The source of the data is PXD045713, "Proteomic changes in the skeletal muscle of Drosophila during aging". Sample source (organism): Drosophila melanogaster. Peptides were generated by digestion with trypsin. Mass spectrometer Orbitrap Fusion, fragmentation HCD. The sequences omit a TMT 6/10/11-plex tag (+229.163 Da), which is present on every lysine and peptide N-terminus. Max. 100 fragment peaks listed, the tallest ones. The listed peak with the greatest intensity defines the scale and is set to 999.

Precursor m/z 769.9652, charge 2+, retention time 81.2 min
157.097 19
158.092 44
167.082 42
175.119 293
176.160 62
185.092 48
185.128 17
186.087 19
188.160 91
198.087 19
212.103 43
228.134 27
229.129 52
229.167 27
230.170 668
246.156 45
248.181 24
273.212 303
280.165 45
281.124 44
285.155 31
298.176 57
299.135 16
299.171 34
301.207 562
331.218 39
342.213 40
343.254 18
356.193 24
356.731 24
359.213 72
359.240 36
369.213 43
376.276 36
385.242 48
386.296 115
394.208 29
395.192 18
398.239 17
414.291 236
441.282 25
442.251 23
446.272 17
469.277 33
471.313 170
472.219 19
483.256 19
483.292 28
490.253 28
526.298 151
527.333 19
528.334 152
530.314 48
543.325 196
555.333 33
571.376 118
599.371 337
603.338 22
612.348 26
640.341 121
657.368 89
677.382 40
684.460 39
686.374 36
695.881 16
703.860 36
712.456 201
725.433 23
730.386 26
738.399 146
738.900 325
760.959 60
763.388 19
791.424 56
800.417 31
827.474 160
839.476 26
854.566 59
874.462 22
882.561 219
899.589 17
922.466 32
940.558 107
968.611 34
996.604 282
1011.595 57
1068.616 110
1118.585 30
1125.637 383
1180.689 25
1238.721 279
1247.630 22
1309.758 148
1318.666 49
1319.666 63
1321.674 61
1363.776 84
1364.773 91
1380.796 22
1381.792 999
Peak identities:
int(PS-CO)	157.097
y1-NH3+	158.092
int(PS-H2O)	167.082
y1+	175.119
int(PS)	185.092
int(AL)	185.128
int(GGA)	186.087
int(NP)	212.103
int(IN)	228.134
y2-NH3+	229.129
cleaved tag	230.170
y2+	246.156
a1+	273.212
int(PSL-H2O)	280.165
int(NPS-H2O)	281.124
int(GIN)	285.155
int(PSL)	298.176
int(NPS)	299.135
int(LGGA)	299.171
b1+	301.207
y3-NH3+	342.213
y3+	359.240
int(PSLA)	369.213
a2+	386.296
int(LGIN)	398.239
b2+	414.291
y4+	446.272
b3+	471.313
y5-NH3+	526.298
b4+	528.334
y5+	543.325
a5+	571.376
b5+	599.371
y6-NH3+	640.341
y6+	657.368
a6+	684.460
b6+	712.456
precursor-H2O++	760.959
y8+	827.474
a8+	854.566
b8+	882.561
y9+	940.558
a9+	968.611
b9+	996.604
y10+	1011.595
y11+	1068.616
y12+	1125.637
b11+	1180.689
y13+	1238.721
Best hit: ALGGALGINPSLAR
Certainty: 99%
Mods: only the fixed ones
Formula: C65[13C]4H120N19[15N]O19
Theoretical neutral mass: 1537.9143 Da
Matched intensity: 66%
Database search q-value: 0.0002